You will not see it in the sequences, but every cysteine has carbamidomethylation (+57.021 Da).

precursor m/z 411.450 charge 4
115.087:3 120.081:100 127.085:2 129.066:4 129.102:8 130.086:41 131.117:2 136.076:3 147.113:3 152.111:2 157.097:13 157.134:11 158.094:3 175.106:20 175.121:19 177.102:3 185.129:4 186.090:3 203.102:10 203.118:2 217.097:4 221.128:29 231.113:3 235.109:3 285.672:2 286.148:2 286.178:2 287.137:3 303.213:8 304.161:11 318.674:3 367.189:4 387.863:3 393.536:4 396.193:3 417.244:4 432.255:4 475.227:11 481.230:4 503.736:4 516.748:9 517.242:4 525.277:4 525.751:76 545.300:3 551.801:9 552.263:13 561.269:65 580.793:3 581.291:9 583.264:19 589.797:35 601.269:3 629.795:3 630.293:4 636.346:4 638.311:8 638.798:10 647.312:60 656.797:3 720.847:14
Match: TTFDEREQGFERK
Certainty: 99%
Molecular formula: C70H107N21O25
Calculated monoisotopic mass: 1641.7747 Da
Matched intensity: 49%
Bonds covered: 8 of 12
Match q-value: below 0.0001
Source protein: DUF1476 domain-containing protein (CCNA_02575, A0A0H3CAW0)
Taxon: Caulobacter vibrioides
Neutral mass: 1641.771 Da
Matched peaks:
Imm-F	120.08
y1-H2O	129.10
y1-NH3	130.09
y1	147.11
y2²⁺	152.11
a2	175.11
b2	203.10
int ER	286.15
y2	303.21
y5²⁺	318.67
y9³⁺	393.54
y3	432.26
y8²⁺	525.28
y9-H2O²⁺	580.79
y9-NH3²⁺	581.29
y9²⁺	589.80
y5	636.35
y10-H2O²⁺	638.31
y10-NH3²⁺	638.80
y10²⁺	647.31
y11²⁺	720.85

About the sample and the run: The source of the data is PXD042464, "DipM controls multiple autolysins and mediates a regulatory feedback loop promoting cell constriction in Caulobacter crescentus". The specimen is from Caulobacter vibrioides. The sample: strain: NA1000 derivative; material: cells; extract: anti-FLAG co-immunoprecipitation after formaldehyde crosslinking. The protein sample was treated with trypsin for digestion. Data were collected with HCD fragmentation on Q Exactive Plus.